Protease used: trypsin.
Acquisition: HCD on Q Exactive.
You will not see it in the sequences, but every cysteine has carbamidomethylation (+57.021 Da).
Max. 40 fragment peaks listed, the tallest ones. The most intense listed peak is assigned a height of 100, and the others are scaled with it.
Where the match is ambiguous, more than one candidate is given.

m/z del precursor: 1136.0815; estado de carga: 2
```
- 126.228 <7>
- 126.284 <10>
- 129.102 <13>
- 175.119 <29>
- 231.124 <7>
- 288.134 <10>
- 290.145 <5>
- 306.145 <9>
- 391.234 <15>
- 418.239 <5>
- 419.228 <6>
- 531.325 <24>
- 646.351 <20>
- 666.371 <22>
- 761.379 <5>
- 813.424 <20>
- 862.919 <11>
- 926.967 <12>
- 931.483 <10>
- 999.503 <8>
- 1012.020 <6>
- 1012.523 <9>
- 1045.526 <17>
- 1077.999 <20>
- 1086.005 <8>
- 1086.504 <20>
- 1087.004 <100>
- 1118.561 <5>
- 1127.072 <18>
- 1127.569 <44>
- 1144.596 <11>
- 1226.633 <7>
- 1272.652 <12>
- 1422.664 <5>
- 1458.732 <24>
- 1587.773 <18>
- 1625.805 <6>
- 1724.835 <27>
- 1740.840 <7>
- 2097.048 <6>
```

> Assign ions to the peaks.
175.119 → y1 +R
290.145 → y2 +D
418.239 → y3 +K
531.325 → y4 +I
646.351 → y5 +D
761.379 → y6 +D
931.483 → y8 +GL
1045.526 → y9 +N
1144.596 → y10 +V
1272.652 → y11 +Q
1458.732 → y12 +W
1587.773 → y13 +E
1724.835 → y14 +H
862.919 → y14^2
926.967 → y15^2 +K
1012.020 → y17^2 +GI
306.145 → b3 +FTG
419.228 → b4 +I
813.424 → b7 +KHE
999.503 → b8 +W
1127.569 → b9 +Q
1226.633 → b10 +V
1625.805 → b14
1740.840 → b15 +D
2097.048 → b18 +IKD
288.134 → b3-H2O
666.371 → b6-H2O
391.234 → a4
1127.072 → p-H2O^2
1012.523 → y17^2 13C

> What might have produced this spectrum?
{"FTGIKHEWQVNGLDDIKDR": "secure"}

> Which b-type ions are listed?
b3, b4, b7, b8, b9, b10, b14, b15 and b18.

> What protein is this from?
Cofilin-2 (CFL2, Q9Y281), residues 128 to 146.

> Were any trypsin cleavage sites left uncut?
Missed cleavage count: 2; located after K5 and K17.